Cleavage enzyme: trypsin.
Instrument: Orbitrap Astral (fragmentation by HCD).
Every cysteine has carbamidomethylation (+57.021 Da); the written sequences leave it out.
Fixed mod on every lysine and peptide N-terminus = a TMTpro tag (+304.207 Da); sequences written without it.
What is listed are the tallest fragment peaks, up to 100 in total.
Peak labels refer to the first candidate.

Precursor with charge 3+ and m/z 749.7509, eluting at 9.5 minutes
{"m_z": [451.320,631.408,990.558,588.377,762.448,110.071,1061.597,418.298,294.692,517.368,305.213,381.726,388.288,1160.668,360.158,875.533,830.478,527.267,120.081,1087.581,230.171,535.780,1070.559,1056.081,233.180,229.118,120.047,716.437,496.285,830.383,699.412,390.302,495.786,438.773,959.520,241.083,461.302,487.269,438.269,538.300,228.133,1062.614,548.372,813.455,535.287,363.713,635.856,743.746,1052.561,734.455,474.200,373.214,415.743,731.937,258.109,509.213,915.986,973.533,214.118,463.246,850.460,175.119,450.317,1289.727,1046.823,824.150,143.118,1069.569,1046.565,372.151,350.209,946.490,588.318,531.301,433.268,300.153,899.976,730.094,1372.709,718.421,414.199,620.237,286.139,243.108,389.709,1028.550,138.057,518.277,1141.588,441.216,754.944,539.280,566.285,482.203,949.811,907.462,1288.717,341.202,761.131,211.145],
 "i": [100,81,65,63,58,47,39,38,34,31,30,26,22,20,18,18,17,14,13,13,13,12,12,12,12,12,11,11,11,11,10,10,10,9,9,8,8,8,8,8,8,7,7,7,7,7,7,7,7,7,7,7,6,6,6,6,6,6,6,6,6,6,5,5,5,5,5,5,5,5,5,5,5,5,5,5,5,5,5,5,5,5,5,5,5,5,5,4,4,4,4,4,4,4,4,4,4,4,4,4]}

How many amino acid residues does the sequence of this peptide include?
The peptide is 14 residues long.

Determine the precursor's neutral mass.
2246.231 Da, which is the difference m/z − 1.00728 multiplied by 3.

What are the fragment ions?
y1 = 451.32, y2 = 588.38, y2²⁺ = 294.69, y3 = 716.44, y4 = 830.48, y4²⁺ = 415.74, y5 = 959.52, y6 = 1087.58, y9 = 1372.71, b1 = 418.30, b2 = 517.37, b3 = 631.41, b4 = 762.45, b5 = 875.53, b6 = 990.56, b7 = 1061.60, b8 = 1160.67, b9 = 1288.72, y3-NH3 = 699.41, y3-NH3²⁺ = 350.21, y4-NH3 = 813.46, y6-H2O = 1069.57, y6-NH3 = 1070.56, y6-H2O²⁺ = 535.29, y6-NH3²⁺ = 535.78, b6-NH3 = 973.53, a1 = 390.30, a4 = 734.46, precursor-H2O³⁺ = 743.75, internal VN = 214.12, internal VQ = 228.13, internal LD = 229.12, internal NQ = 243.11, internal QE = 258.11, internal DAV = 286.14, internal LDA = 300.15, internal MLD = 360.16, internal QEN = 372.15, internal DAVQ = 414.20, internal NMLD = 474.20, internal ENQH = 509.21, immonium H = 110.07, intact tag = 305.21, b9 iso1 = 1289.73

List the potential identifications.
LVNMLDAVQENQHK, 0.99